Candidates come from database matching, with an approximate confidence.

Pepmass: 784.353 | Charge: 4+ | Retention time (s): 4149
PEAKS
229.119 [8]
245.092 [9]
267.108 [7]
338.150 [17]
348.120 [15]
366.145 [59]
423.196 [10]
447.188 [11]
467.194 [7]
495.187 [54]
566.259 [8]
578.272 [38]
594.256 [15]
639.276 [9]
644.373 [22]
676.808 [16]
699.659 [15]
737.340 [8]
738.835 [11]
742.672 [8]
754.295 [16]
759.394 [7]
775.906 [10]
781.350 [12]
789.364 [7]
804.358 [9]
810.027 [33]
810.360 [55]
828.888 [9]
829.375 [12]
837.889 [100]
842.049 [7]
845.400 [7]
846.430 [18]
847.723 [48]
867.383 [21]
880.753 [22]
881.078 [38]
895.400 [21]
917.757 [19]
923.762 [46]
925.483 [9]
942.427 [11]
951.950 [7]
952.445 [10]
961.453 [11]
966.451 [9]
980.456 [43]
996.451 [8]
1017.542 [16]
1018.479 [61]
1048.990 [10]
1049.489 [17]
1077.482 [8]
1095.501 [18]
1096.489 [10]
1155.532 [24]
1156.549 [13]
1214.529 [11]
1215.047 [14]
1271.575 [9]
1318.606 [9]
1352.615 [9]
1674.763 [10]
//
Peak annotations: y15++ 837.889, y9+ 1018.479, b2+ 366.145, y22+++ isotope 810.360, b3+ 495.187, y23+++ 847.723, y25+++ 923.762, y18++ 980.456, y10++ 578.272, y22+++ 810.027, y10+ 1155.532, y5+ 644.373, y24+++ 880.753, y16++ 895.400, y7+ 846.430, y19++ isotope 1049.489, a2+ 338.150, b4+ 594.256, internal-W(diox)E 348.120, y19+++ 699.659, y15-NH3++ 829.375, y8+ 961.453, y13++ 738.835, y22++ 1214.529, internal-W(diox)EV 447.188, y15+ 1674.763, internal-HGID 423.196, y17++ isotope 952.445, y19++ 1048.990, y11+ 1318.606, y15-H2O++ 828.888, y26+++ 996.451, y20+++ 742.672, internal-EV 229.119, a4+ 566.259, y17++ 951.950, y14++ 789.364, internal-EH 267.108, a3+ 467.194, y6+ 759.394
Call: FW(diox)EVISDEHGIDPTGTYHGDSDLQLDR (90%)
PTMs: dioxidation on W2
Formula: C136H196N36O50
Calculated mass: 3133.3901 Da
Share of listed intensity explained: 75%
Bond coverage: 20 of 26
Neutral mass: 3133.383 Da

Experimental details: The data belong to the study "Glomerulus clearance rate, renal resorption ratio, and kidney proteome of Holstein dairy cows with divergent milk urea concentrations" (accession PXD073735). The biological material was derived from Bos taurus. Sample details: strain: German Holstein; material: kidney cortex and medulla; medium: total mixed ration, 15% crude protein. The proteins underwent trypsin digestion. Instrument = Q Exactive HF.